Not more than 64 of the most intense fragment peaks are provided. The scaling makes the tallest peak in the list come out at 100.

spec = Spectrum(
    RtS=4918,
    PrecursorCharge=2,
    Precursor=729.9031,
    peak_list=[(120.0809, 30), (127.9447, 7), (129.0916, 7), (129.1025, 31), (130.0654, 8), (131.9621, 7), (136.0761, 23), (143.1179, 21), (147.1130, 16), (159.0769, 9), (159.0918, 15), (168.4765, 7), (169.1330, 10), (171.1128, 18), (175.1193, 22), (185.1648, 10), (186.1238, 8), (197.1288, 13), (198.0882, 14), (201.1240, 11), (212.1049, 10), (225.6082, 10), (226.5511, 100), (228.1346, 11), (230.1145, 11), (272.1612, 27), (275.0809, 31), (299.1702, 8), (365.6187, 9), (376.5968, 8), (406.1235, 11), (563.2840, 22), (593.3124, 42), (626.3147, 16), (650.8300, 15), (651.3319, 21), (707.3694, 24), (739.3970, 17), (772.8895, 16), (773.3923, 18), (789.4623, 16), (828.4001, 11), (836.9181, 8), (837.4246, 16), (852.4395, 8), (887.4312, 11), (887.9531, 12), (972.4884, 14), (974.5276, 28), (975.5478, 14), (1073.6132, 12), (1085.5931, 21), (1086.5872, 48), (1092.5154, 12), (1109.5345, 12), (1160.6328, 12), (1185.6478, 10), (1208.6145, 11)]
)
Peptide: AVQSVGQIIGEVMK
Match confidence: near certain, 99%
Modifications: none
Monoisotopic mass: 1457.7912 Da
Precursor mass error: +0.3 ppm
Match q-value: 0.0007
Measured neutral mass: 1457.792 Da
Assigned peaks: y1-H2O (129.1025) | y9 (974.5276) | y5 (563.2840) | a2 (143.1179) | b2 (171.1128) | y7 (789.4623) | y1 (147.1130) | y11 (1160.6328) | y10 (1073.6132) | b3 (299.1702)

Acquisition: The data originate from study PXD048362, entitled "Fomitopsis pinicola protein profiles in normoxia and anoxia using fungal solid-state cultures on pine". The sample was obtained from Fomitopsis pinicola. The protease used was trypsin. The data come from Orbitrap Exploris 480.